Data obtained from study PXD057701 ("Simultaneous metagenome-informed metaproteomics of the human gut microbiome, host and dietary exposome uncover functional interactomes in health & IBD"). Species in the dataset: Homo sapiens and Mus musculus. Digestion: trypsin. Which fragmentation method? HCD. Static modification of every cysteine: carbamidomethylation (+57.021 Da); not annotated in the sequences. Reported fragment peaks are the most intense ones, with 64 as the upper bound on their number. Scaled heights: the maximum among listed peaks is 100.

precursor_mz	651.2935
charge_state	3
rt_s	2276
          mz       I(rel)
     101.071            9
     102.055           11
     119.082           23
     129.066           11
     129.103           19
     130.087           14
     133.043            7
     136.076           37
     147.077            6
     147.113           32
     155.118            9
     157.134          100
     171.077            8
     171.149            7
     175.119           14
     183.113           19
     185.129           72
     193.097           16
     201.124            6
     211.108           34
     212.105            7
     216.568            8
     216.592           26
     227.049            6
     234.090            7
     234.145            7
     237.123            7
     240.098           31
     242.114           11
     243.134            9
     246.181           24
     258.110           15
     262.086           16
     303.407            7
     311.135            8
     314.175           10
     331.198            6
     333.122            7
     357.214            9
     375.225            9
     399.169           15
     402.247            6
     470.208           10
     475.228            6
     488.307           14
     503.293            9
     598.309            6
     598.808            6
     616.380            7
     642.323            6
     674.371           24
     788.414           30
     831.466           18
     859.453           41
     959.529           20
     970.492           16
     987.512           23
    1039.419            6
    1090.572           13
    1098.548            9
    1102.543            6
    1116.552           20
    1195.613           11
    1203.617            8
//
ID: TCAYTCPDINHVTANSK
How sure: 0.90
Runners-up: none in contention
Mods: only the fixed ones
Theoretical neutral mass: 1950.8564 Da
Error: +1.2 ppm
Source protein: Lymphocyte antigen 6 family member M (Ly6m, Q9CQ11)
Protein positions: 62-78
Taxon: Mus musculus
Measured neutral mass: 1950.859 Da
Peak annotations: y(1)-H2O+ (129.103); y(1)-NH3+ (130.087); immonium C(cam) (133.043); immonium Y (136.076); y(1)+ (147.113); a(2)+ (234.090); y(2)+ (234.145); b(2)+ (262.086); b(3)+ (333.122); y(11)++ (598.309); y(11)++ M+1 (598.808); y(10)+ (1098.548); y(11)+ (1195.613)
Probably mixed in: ALEQANGELEVK/2 at m/z 650.84, with b(2)+ (185.129); y(2)+ (246.181); y(3)+ (375.225); y(4)+ (488.307); y(6)+ (674.371); y(7)+ (788.414); y(8)+ (859.453); y(9)+ (987.512); y(10)+ (1116.552)